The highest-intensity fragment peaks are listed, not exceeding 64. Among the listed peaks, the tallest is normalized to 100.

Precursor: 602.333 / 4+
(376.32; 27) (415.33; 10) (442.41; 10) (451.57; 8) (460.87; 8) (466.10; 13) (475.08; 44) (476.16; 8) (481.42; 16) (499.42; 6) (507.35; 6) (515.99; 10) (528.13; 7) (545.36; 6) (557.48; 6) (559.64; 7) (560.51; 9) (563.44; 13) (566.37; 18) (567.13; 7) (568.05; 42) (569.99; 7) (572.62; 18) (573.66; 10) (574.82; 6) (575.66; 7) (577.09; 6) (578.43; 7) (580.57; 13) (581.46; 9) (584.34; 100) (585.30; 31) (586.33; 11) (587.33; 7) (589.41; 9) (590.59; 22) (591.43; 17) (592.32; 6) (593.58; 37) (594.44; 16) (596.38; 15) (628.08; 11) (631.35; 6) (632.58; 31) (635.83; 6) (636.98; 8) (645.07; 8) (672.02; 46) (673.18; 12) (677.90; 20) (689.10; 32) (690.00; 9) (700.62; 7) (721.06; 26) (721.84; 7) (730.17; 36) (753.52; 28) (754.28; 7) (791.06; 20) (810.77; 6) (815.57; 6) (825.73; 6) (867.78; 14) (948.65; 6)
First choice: K[TMT6plex]GFSEGLWEIENNPTVK[TMT6plex] (0.80); else [TMT6plex]-KGFSEGLWEIENNPTVK[TMT6plex] (0.05)
Too few site-determining ions to place the modification firmly.
Source protein: Hepatoma-derived growth factor (HDGF, P51858)
Species: Homo sapiens
Neutral mass: 2405.303 Da
Interpreted peaks (first sequence):
- y1, 376.32
- b2, 415.33
- b7++ or y2, 475.08
- y7++, 515.99
- b3-NH3, 545.36
- b8++, 568.05
- y8++, 572.62
- b4-H2O, 631.35
- b9++, 632.58
- y9++, 636.98
- b10++, 689.10
- y10++, 730.17
- b11++, 753.52
- b13++, 867.78
- b7, 948.65

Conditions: This one is from Homo sapiens. Proteolysis: trypsin. Fragmentation was done with CID. Fragment tolerance: 0.5 m/z.